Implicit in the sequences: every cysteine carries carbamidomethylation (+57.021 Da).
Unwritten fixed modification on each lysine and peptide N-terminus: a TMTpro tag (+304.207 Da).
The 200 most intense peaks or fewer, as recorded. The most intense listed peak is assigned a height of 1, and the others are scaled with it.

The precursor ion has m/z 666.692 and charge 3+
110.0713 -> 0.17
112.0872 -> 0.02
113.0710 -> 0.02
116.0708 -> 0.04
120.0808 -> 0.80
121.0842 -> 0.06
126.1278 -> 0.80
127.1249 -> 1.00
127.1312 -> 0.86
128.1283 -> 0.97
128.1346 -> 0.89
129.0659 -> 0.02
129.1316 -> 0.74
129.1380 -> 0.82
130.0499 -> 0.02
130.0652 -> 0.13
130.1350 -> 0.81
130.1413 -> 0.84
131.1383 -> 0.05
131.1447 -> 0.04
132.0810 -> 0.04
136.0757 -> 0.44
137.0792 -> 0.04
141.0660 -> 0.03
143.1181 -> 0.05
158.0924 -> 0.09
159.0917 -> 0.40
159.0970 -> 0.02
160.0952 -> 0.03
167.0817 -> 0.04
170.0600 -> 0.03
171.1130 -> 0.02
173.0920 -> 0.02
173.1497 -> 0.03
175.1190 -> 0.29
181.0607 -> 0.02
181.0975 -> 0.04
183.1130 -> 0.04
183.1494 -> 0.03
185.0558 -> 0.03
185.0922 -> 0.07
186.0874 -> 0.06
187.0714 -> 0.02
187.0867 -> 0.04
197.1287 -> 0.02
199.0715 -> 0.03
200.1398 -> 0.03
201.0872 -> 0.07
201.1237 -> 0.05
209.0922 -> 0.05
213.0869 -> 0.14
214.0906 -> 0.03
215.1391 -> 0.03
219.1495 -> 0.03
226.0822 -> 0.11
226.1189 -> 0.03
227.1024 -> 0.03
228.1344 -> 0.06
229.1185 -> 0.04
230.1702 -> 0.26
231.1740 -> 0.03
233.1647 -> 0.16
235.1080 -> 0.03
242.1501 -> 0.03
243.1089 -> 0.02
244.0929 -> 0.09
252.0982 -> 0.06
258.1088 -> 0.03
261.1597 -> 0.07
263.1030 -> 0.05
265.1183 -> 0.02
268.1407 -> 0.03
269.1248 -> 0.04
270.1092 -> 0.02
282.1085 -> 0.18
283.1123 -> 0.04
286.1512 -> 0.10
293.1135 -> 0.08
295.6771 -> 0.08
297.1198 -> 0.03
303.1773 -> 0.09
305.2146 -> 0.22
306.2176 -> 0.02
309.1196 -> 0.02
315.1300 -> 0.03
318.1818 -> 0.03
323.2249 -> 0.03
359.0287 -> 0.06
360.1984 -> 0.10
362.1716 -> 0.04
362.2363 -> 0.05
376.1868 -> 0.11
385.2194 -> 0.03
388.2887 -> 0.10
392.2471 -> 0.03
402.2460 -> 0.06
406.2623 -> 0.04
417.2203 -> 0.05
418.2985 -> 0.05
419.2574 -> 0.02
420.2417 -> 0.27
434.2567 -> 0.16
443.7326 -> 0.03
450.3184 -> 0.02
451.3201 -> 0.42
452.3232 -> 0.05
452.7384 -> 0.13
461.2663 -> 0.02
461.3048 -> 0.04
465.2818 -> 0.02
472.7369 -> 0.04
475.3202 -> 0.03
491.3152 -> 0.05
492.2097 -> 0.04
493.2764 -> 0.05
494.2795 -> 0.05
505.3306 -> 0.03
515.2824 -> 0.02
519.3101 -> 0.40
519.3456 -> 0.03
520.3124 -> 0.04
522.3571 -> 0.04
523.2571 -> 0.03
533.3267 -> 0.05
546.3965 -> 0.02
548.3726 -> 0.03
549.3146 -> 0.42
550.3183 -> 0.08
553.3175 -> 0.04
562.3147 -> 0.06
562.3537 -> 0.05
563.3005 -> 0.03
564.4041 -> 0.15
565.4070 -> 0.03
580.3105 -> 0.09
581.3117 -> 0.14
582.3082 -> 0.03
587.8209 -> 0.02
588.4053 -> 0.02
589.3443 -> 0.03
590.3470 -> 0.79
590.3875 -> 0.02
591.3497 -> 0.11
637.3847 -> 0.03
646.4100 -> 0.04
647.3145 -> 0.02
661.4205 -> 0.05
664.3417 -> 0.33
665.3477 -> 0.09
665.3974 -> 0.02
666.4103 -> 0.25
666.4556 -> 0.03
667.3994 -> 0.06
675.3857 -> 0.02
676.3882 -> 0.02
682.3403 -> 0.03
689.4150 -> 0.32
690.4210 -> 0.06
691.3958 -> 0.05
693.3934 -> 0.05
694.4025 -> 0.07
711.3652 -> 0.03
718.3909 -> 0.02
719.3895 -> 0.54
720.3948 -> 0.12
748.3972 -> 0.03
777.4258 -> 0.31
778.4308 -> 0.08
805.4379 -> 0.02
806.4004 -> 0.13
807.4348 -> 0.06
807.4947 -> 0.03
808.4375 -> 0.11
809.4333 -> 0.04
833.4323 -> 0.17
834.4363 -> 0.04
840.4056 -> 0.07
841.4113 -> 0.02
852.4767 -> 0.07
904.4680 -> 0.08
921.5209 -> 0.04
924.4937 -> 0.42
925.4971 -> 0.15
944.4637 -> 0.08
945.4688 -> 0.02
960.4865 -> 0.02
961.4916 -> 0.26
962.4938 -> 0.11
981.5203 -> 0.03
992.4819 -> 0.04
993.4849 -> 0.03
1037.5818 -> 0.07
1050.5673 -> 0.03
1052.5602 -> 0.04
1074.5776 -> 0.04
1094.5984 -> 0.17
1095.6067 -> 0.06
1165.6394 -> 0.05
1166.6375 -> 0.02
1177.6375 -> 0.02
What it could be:
1. DVAENAGLFIDFVQR, 0.99
Molecular formula: C84[13C]7H141N21[15N]2O27
Theoretical neutral mass: 1997.0543 Da
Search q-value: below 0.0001
Protein match: Pogo transposable element with ZNF domain (POGZ, Q7Z3K3)
Position in protein: 1096-1110
Species: Homo sapiens
Precursor neutral mass: 1997.054 Da
Fragment assignments: 127.1249 -> reporter, 128.1283 -> reporter, 128.1346 -> reporter, 127.1312 -> reporter, 130.1413 -> reporter, 129.1380 -> reporter, 130.1350 -> reporter, 126.1278 -> reporter, 120.0808 -> immonium F, 590.3470 -> b3, 129.1316 -> reporter, 719.3895 -> b4, 924.4937 -> y7, 549.3146 -> y4, 519.3101 -> b2, 664.3417 -> y5, 777.4258 -> y6, 175.1190 -> y1, 420.2417 -> b1, 961.4916 -> b7, 305.2146 -> tag ion, 1094.5984 -> y9, 833.4323 -> b5, 233.1647 -> LF-CO internal, 925.4971 -> y7 M+1, 720.3948 -> b4 M+1, 226.0822 -> EN-H2O internal, 591.3497 -> b3 M+1, 962.4938 -> b7 M+1, 376.1868 -> FID internal, 286.1512 -> y2-NH3, 244.0929 -> EN internal, 158.0924 -> y1-NH3, 303.1773 -> y2, 665.3477 -> y5 M+1, 550.3183 -> y4 M+1, 778.4308 -> y6 M+1, 904.4680 -> b6, 944.4637 -> b7-NH3, 1037.5818 -> y8, 261.1597 -> LF internal, 201.0872 -> AE internal, 228.1344 -> VQ internal, 186.0874 -> NA internal, 121.0842 -> immonium F M+1, 402.2460 -> y3, 1095.6067 -> y9 M+1, 201.1237 -> ID-CO internal, 691.3958 -> a4, 143.1181 -> VA-CO internal, 263.1030 -> DF internal, 562.3537 -> a3, 491.3152 -> a2, 1165.6394 -> y10, 131.1383 -> reporter, 229.1185 -> ID internal, 520.3124 -> b2 M+1, 834.4363 -> b5 M+1, 1074.5776 -> b8, 131.1447 -> reporter, 362.1716 -> DFV internal, 235.1080 -> DF-CO internal, 385.2194 -> y3-NH3, 315.1300 -> AEN internal, 523.2571 -> FIDF internal, 242.1501 -> AGL internal, 392.2471 -> a1, 297.1198 -> AEN-H2O internal, 200.1398 -> VQ-CO internal, 318.1818 -> GLF internal, 647.3145 -> y5-NH3, 306.2176 -> tag ion M+1, 129.0659 -> AG internal, 171.1130 -> VA internal, 159.0970 -> y1-NH3 M+1, 1166.6375 -> y10 M+1, 945.4688 -> b7-NH3 M+1, 173.0920 -> AE-CO internal, 243.1089 -> NAG internal, 112.0872 -> immonium R-NH3, 805.4379 -> a5
Likely co-fragmented peptide: EEGWWVVIGDAK, charge 3, m/z 666.37; its peaks: 451.3201 -> y1, 522.3571 -> y2, 563.3005 -> b2, 637.3847 -> y3, 694.4025 -> y4, 806.4004 -> b4, 807.4947 -> y5, 992.4819 -> b5

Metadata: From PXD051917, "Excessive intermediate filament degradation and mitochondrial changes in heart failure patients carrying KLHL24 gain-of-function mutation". Taxon: Homo sapiens. Digestion protease: trypsin. For these measurements the instrument was Orbitrap Exploris 480 and fragmentation was done by HCD.